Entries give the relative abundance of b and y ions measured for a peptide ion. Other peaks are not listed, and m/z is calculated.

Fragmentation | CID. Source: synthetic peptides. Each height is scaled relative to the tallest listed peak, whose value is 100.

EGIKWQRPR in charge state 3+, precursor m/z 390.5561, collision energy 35
136.5895 2 y2²⁺
175.1190 13 y1
187.0713 4 b2
214.6288 6 b4²⁺
214.6400 6 y3²⁺
272.1717 11 y2
278.6693 21 y4²⁺
300.1554 2 b3
371.6978 100 b6²⁺
371.7090 100 y5²⁺
428.2504 9 b4
428.2728 9 y3
435.7565 63 y6²⁺
449.7483 5 b7²⁺
492.2985 22 y7²⁺
498.2747 23 b8²⁺
520.8093 19 y8²⁺
556.3314 4 y4
614.3297 1 b5
742.3882 1 b6
742.4107 1 y5
995.5421 1 b8

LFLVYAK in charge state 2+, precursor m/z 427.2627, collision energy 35
147.1128 1 y1
218.1499 1 y2
261.1598 34 b2
297.1865 1 y5²⁺
370.7207 1 y6²⁺
374.2438 6 b3
381.2133 5 y3
473.3122 2 b4
480.2816 13 y4
593.3657 100 y5
636.3755 1 b5
707.4127 1 b6
740.4341 8 y6

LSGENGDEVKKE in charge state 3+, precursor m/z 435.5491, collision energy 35
148.0604 1 y1
201.1234 18 b2
252.1630 2 y4²⁺
258.1448 1 b3
276.1554 2 y2
316.6843 7 y5²⁺
374.1978 2 y6²⁺
387.1874 3 b4
402.7085 4 y7²⁺
404.2504 8 y3
459.7300 9 y8²⁺
501.2303 2 b5
503.3188 2 y4
515.2460 2 b10²⁺
552.7620 87 y10²⁺
579.2935 4 b11²⁺
596.2780 100 y11²⁺
632.3614 2 y5
673.2787 2 b7
747.3883 1 y6
802.3214 1 b8
804.4098 1 y7
918.4527 1 y8
1029.4847 1 b10

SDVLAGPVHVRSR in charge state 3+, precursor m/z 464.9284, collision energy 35
175.1190 1 y1
203.0663 4 b2
262.1510 1 y2
302.1347 19 b3
377.2275 1 y6²⁺
415.2187 12 b4
425.7539 9 y7²⁺
438.7323 1 b9²⁺
454.2647 49 y8²⁺
486.2558 13 b5
488.2665 1 b10²⁺
489.7832 100 y9²⁺
517.3205 1 y4
543.2773 1 b6
546.3253 47 y10²⁺
566.3171 1 b11²⁺
595.8594 26 y11²⁺
640.3301 1 b7
653.3729 2 y12²⁺
654.3794 1 y5
739.3985 1 b8
876.4574 1 b9
907.5220 1 y8

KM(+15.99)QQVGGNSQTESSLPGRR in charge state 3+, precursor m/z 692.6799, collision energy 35
243.1508 3 y4²⁺
266.6310 1 b4²⁺
276.1376 4 b2
299.6928 1 y5²⁺
316.1653 1 b5²⁺
331.2201 1 y2
343.2088 1 y6²⁺
344.6760 1 b6²⁺
373.1867 1 b7²⁺
386.7249 16 y7²⁺
388.2415 2 y3
404.1962 3 b3
430.2082 1 b8²⁺
451.2462 3 y8²⁺
473.7242 1 b9²⁺
485.2943 7 y4
501.7700 1 y9²⁺
532.2548 1 b4
565.7993 1 y10²⁺
598.3784 2 y5
609.3153 5 y11²⁺
631.3232 6 b5
652.7986 5 b12²⁺
666.3367 47 y12²⁺
685.4104 1 y6
694.8475 1 y13²⁺
696.3146 1 b13²⁺
723.3582 100 y14²⁺
739.8306 1 b14²⁺
745.3661 1 b7
772.8924 63 y15²⁺
796.3727 2 b15²⁺
836.9217 40 y16²⁺
859.4091 1 b8
873.4098 1 b17²⁺
900.9510 77 y17²⁺
901.4850 77 y8
946.4411 1 b9
951.4603 6 b18²⁺
974.4687 83 y18²⁺
1002.5327 1 y9
1074.4996 1 b10
1130.5913 1 y10
1175.5474 1 b11
1217.6233 1 y11
1304.5900 2 b12
1331.6663 1 y12
1388.6876 1 y13
1391.6219 1 b13
1445.7091 1 y14
1478.6541 1 b14
1544.7776 1 y15
1591.7380 1 b15

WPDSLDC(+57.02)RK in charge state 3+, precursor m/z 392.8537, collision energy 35
147.1128 1 y1
152.1106 1 y2²⁺
232.1259 29 y3²⁺
284.1393 1 b2
289.6394 3 y4²⁺
303.2139 1 y2
346.1814 2 y5²⁺
389.6974 10 y6²⁺
399.1663 1 b3
447.2109 8 y7²⁺
463.2446 3 y3
495.7373 100 y8²⁺
515.7242 6 b8²⁺
578.2715 4 y4
599.2824 1 b5
691.3556 1 y5
714.3093 3 b6
778.3876 1 y6
893.4146 1 y7
1030.4410 1 b8

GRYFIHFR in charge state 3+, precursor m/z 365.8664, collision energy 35
175.1190 6 y1
214.1299 3 b2
230.1268 65 y3²⁺
262.6344 1 b4²⁺
286.6688 6 y4²⁺
319.1765 1 b5²⁺
322.1874 82 y2
360.2030 3 y5²⁺
377.1932 7 b3
387.7059 28 b6²⁺
441.7347 5 y6²⁺
459.2463 100 y3
461.2401 4 b7²⁺
519.7852 1 y7²⁺
524.2616 62 b4
572.3303 6 y4
637.3456 36 b5
719.3987 1 y5
774.4045 1 b6
882.4621 1 y6

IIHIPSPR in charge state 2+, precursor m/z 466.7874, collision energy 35
175.1190 1 y1
227.1754 2 b2
239.1628 1 b4²⁺
272.1717 1 y2
285.1739 1 y5²⁺
331.2052 1 b6²⁺
353.7034 100 y6²⁺
359.2037 2 y3
364.2343 40 b3
379.7316 1 b7²⁺
410.2454 8 y7²⁺
456.2565 80 y4
477.3184 23 b4
569.3406 24 y5
574.3712 1 b5
661.4032 1 b6
706.3995 16 y6
758.4559 1 b7
819.4835 1 y7

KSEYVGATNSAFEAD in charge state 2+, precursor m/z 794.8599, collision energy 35
334.1245 7 y3
345.1768 3 b3
368.1872 1 b7²⁺
481.1929 14 y4
508.2402 14 b4
519.2485 1 b10²⁺
552.2300 5 y5
554.7671 3 b11²⁺
607.3086 56 b5
628.3013 14 b12²⁺
639.2620 8 y6
664.3301 11 b6
692.8226 76 b13²⁺
728.3412 100 b14²⁺
735.3672 44 b7
753.3050 12 y7
836.4149 16 b8
854.3527 29 y8
925.3898 5 y9
950.4578 12 b9
982.4113 41 y10
1037.4899 9 b10
1081.4796 15 y11
1108.5270 37 b11
1244.5430 5 y12
1255.5953 33 b12
1373.5856 1 y13
1384.6379 11 b13